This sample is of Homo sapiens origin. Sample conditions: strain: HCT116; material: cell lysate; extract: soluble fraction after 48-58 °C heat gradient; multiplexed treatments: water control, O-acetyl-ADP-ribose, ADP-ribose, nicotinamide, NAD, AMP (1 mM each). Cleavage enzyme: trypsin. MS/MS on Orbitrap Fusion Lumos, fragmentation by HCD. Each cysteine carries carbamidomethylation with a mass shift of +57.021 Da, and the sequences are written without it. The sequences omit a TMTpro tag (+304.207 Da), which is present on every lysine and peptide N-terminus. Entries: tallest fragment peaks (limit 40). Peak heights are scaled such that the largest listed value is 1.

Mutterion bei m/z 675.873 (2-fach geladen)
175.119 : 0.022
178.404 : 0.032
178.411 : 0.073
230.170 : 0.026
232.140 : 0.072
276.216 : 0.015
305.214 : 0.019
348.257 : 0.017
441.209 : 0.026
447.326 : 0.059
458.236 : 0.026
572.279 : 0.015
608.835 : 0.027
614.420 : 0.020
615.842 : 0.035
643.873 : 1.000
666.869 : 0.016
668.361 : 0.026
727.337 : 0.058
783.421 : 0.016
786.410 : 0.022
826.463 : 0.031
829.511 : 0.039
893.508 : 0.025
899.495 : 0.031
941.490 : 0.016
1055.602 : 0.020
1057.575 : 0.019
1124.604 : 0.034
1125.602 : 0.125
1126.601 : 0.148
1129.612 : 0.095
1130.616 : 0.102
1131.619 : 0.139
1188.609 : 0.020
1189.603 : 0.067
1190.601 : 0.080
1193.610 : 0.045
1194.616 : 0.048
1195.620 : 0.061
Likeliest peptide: M(+15.99)ILTNPEGR - highly likely, 90%
Mods: oxidation on M1; Chemical formula: C51[13C]7H100N14[15N]2O18S; Theoretical neutral mass: 1349.7298 Da; Explained intensity: 49%; Bonds covered: 6 of 8; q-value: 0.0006; Order not shown by the fragments: L3-T4, P6-E7
Explained peaks: precursor-CH4SO++ 643.873 | y2+ 232.140 | b5-CH4SO+ 829.511 | y8+ 899.495 | y4-NH3+ 441.209 | y4+ 458.236 | b5+ 893.508 | y7+ 786.410 | y1+ 175.119 | b3-CH4SO+ 614.420 | b7-CH4SO+ 1055.602 | intact tag 305.214 | precursor-H2O++ 666.869 | y5+ 572.279